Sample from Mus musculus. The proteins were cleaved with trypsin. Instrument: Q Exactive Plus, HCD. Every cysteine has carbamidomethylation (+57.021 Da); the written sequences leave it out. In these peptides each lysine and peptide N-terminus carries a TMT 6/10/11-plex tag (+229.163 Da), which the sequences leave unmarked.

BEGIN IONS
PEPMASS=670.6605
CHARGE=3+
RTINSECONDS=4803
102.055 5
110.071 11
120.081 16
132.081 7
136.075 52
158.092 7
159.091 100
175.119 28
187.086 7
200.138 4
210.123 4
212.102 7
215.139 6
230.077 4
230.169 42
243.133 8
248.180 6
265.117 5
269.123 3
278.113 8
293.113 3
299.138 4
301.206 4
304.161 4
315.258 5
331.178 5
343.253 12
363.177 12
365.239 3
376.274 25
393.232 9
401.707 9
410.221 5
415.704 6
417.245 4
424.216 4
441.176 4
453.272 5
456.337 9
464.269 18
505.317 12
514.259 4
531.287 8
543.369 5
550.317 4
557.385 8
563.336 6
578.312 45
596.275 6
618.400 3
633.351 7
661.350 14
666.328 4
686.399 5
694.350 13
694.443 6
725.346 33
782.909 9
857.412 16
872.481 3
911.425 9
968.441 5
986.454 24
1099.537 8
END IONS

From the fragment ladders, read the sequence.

Taking the precursor at m/z 670.6605 with its charge of 3+, we get a neutral mass of 2008.960 Da.

We read the y series from the C-terminus, starting from water plus a proton (19.018):
y1 175.119: +156.101 = R
y2 304.161: +129.042 = E
y3 417.245: +113.084 = L/I
y4 531.287: +114.042 = N
y5 694.350: +163.063 = Y
y6 857.412: +163.062 = Y
y7 986.454: +129.042 = E
y8 1099.537: +113.083 = L/I
From the last y ion up to MH+: 910.43 = a gap that this step does not resolve

b ions, from the N-terminus, starting at a proton (1.007):
b1 393.232: +392.225 = Y with the terminal +229.16
b2 464.269: +71.037 = A
b3 578.312: +114.043 = N
b4 725.346: +147.034 = M(+15.99)
b5 911.425: +186.079 = W

The peptide that matches is YANM(+15.99)WLEYYNLER, with a calculated mass of 2008.956 Da. The steps do not tell L from I, so the letters chosen there are not shown by the ladders.

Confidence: 90%
Fragment annotation: imm. E 102.055; imm. Y 136.075; y1-NH3 158.092; imm. W 159.091; y1 175.119; int(LE-CO) 215.139; cleaved tag 230.169; int(LE) 243.133; int(EY-CO) 265.117; int(YN) 278.113; int(EY) 293.113; y2 304.161; a1 365.239; b1 393.232; y3 417.245; int(YYN) 441.176; b2 464.269; y4-NH3 514.259; y4 531.287; a3 550.317; b3 578.312; b4-CH4SO 661.350; y5 694.350; b4 725.346; y6 857.412; b5 911.425; y7-H2O 968.441; y7 986.454; y8 1099.537